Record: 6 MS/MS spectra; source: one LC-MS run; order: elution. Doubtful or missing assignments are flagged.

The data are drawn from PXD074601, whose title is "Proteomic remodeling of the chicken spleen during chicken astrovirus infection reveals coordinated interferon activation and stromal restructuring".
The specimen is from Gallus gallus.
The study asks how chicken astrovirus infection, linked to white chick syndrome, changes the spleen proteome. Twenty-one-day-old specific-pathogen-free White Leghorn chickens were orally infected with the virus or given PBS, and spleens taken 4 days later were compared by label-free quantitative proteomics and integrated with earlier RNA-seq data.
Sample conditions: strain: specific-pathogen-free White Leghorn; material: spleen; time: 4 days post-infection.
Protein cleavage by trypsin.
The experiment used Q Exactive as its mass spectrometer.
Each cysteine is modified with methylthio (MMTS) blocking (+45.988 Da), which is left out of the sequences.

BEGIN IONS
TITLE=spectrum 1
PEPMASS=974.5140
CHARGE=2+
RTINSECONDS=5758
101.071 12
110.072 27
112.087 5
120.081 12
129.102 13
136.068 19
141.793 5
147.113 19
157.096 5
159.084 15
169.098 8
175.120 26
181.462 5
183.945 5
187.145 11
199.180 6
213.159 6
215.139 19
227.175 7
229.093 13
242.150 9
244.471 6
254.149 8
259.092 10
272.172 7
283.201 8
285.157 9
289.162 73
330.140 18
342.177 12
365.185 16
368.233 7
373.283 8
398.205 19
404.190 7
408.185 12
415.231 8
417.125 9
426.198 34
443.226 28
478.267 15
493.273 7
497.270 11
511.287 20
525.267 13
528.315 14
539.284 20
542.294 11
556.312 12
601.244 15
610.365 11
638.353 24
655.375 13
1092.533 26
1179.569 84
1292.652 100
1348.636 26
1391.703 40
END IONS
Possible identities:
#1 LTGGNLVLSTQEQQLSMK as its M+1 isotope [99%]
Cleavages seen: 9 of 17
Order taken from the database: L1-T2, G3-N5, T10-Q14, S16-M17
Fragment assignments:
101.071 → imm(Q)
129.102 → y1-H2O
147.113 → y1
187.145 → a2
213.159 → internal LV
215.139 → b2
229.093 → internal GGN
242.150 → internal QL
254.149 → b3-H2O
285.157 → internal GNL
330.140 → internal TGGN
342.177 → internal GGNL
365.185 → y3
415.231 → a5
426.198 → b5-NH3
443.226 → b5
478.267 → y4
528.315 → a6
539.284 → b6-NH3
556.312 → b6
638.353 → b7-NH3
655.375 → b7
1092.533 → y9
1179.569 → y10
1292.652 → y11

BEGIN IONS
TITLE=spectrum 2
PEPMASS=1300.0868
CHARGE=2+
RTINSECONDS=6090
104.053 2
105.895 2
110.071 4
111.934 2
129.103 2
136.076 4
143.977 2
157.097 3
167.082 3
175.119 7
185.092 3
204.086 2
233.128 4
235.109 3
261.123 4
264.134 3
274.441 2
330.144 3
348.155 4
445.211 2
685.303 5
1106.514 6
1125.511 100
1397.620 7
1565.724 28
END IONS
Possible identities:
#1 YPSPPMGSGSAPAMSAAEENVEYVR as its M+2 isotope [90%]
Cleavages seen: 5 of 24
Organism: Gallus gallus
Order taken from the database: Y1-P2, P5-A11, P12-V24
Fragment assignments:
104.053 → imm(M)
136.076 → imm(Y)
157.097 → internal PS-CO
167.082 → internal PS-H2O
175.119 → y1
185.092 → internal PS
233.128 → a2
261.123 → b2
330.144 → b3-H2O
348.155 → b3
445.211 → b4
1125.511 → y22²⁺
1565.724 → y14

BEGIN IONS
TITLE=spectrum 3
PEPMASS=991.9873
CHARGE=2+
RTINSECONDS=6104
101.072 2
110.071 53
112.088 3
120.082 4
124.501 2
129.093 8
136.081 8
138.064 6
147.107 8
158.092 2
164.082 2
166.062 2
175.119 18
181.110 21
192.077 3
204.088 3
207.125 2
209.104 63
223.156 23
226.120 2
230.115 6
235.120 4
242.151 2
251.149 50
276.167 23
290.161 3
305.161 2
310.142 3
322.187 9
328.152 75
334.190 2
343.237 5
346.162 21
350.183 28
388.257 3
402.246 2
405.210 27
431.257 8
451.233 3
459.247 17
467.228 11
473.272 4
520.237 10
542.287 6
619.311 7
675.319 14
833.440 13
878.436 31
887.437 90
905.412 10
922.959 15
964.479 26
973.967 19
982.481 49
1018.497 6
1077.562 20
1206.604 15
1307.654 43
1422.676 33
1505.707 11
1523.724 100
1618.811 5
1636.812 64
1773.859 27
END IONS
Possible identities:
#1 HAHLTDTEIMTLVDETR as its M+1 isotope [99%]
Cleavages seen: 15 of 16
Organism: Gallus gallus
Order taken from the database: T11-L12
Fragment assignments:
110.071 → imm(H)
112.088 → imm(R-NH3)
158.092 → y1-NH3
175.119 → y1
181.110 → a2
209.104 → b2
223.156 → internal HL-CO
251.149 → internal HL
276.167 → y2
322.187 → internal AHL
328.152 → b3-H2O
346.162 → b3
405.210 → y3
459.247 → b4
467.228 → internal HLTD
520.237 → y4
542.287 → b5-H2O
619.311 → y5
675.319 → b6
833.440 → y7
878.436 → y15-H2O²⁺
887.437 → y15²⁺
905.412 → b8
922.959 → y16²⁺
964.479 → y8
982.481 → p-H2O²⁺
1018.497 → b9
1077.562 → y9
1206.604 → y10
1307.654 → y11
1422.676 → y12
1505.707 → y13-H2O
1523.724 → y13
1618.811 → y14-H2O
1636.812 → y14
1773.859 → y15

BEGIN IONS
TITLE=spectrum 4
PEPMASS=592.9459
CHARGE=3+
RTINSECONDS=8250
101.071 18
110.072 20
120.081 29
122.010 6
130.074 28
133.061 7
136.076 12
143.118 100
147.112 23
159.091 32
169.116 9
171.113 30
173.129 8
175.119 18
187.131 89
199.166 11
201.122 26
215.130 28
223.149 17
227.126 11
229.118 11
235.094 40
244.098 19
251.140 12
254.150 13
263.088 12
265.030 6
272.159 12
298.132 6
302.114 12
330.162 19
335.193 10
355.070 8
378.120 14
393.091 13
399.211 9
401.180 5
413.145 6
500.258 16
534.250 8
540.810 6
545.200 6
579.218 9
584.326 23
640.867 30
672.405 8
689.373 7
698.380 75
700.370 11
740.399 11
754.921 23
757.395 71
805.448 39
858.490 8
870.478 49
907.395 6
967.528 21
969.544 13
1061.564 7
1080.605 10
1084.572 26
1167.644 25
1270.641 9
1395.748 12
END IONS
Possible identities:
#1 ICDQWDVLGSLTHSR as its M+1 isotope [99%]
Cleavages seen: 10 of 14
Organism: Gallus gallus
Order taken from the database: I1-C2, D3-Q4, S10-L11, H13-S14
Fragment assignments:
101.071 → imm(Q)
110.072 → imm(H)
159.091 → imm(W)
175.119 → y1
235.094 → a2
263.088 → b2
393.091 → internal CDQ
399.211 → y3
401.180 → internal WDV
500.258 → y4
545.200 → internal DQWD
700.370 → y6
757.395 → y7
870.478 → y8
969.544 → y9
1084.572 → y10
1270.641 → y11

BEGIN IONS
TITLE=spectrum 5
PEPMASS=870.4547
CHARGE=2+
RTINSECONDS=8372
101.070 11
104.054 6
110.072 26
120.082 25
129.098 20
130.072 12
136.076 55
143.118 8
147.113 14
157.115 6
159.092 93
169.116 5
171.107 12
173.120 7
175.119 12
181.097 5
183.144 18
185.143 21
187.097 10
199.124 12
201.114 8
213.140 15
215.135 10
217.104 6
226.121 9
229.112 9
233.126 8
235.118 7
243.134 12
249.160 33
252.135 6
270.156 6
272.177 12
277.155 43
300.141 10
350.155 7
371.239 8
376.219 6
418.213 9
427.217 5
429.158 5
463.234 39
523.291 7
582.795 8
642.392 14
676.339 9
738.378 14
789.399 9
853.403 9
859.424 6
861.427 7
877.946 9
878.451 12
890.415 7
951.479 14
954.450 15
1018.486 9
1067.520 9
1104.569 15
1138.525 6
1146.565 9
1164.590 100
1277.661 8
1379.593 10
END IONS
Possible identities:
#1 IYWLPLTDSQFTQK [99%]
Mass error: +1.0 ppm
Cleavages seen: 9 of 13
Organism: Gallus gallus
Order taken from the database: I1-Y2, P5-L6, S9-Q10, T12-Q13
Fragment assignments:
101.070 → imm(Q)
120.082 → imm(F)
136.076 → imm(Y)
147.113 → y1
159.092 → imm(W)
249.160 → a2
277.155 → b2
376.219 → y3
427.217 → internal PLTD
463.234 → b3
523.291 → y4
582.795 → y10²⁺
738.378 → y6
853.403 → y7
954.450 → y8
1146.565 → y10-H2O
1164.590 → y10
1277.661 → y11

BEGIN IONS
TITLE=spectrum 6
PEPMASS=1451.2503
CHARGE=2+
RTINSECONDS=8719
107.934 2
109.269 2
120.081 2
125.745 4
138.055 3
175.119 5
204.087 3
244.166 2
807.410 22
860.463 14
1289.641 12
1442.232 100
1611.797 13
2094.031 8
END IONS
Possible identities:
#1 QAAPARPDKPAADFGYVGIDAILEQMR as its M+1 isotope [60%]
Fragment assignments:
120.081 → imm(F)
175.119 → y1
807.410 → b8
860.463 → y7
1289.641 → b13
1442.232 → p-NH3²⁺
1611.797 → y14
2094.031 → y19